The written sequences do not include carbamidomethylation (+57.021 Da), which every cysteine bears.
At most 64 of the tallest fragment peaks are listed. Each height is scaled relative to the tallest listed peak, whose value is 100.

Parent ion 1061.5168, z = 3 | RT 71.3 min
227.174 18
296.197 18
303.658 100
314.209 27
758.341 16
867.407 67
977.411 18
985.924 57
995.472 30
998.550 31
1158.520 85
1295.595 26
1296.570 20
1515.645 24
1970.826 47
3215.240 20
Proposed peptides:
#1 ILSVENDKVLTPEGGDGYHYQSYQQWR: high
Mods: none | Calculated mass: 3181.5105 Da | Precursor mass error: +5.7 ppm | Explained intensity: 73% | Protein: Levansucrase (ftf, P11701) | Location: 361-387 | Taxon: Streptococcus mutans | Order taken from the database: V4-V9, L10-T11, P12-D16, G17-Y18, S22-R27
Assignments: b2 (227.174), b3-H2O (296.197), b3 (314.209), y11^2 (758.341), y6 (867.407), y16-NH3^2 (977.411), y16^2 (985.924), y7 (995.472), b9 (998.550), y8 (1158.520), y9 (1295.595), y16 (1970.826)

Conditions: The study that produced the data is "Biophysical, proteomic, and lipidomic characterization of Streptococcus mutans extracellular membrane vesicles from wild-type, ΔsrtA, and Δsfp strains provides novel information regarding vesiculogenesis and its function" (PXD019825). The biological material was derived from Streptococcus mutans serotype C. The sample: material: cytoplasmic membrane; medium: Terleckyj defined medium; genotype: wild type. Protein cleavage by trypsin. Instrument: Q Exactive HF.